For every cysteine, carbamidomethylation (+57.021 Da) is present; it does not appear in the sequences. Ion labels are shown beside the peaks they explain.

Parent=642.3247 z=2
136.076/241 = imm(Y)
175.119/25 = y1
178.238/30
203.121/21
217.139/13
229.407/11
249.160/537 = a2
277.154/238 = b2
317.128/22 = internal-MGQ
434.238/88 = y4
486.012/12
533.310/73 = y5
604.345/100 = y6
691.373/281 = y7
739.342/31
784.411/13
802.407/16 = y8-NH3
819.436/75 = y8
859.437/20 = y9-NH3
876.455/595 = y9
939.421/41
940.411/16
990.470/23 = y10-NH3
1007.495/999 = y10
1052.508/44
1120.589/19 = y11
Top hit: YIMGQSAVSTAR (prob. 99%)
Modified residues: none
Chemical formula: C54H90N16O18S
Monoisotopic mass: 1282.6340 Da
Share of listed intensity explained: 94%
Cleavages seen: 9 of 11
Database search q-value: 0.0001
Protein match: Vacuolar ATPase assembly protein VMA22 (LOC113499338, A0A7E5W5S9)
Protein positions: 58-69
Organism: Trichoplusia ni
Precursor neutral mass: 1282.635 Da
Order taken from the database: S9-A11

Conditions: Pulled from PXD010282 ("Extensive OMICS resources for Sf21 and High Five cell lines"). The study covers Spodoptera frugiperda and Trichoplusia ni. Sample details: strain: High Five; material: cells; extract: tryptic peptides, high pH reversed-phase prefractionated; method: MaxQuant Andromeda peak list, HCD FTMS. Proteolysis: trypsin. The software merged each recognised isotope cluster into one peak at charge 1.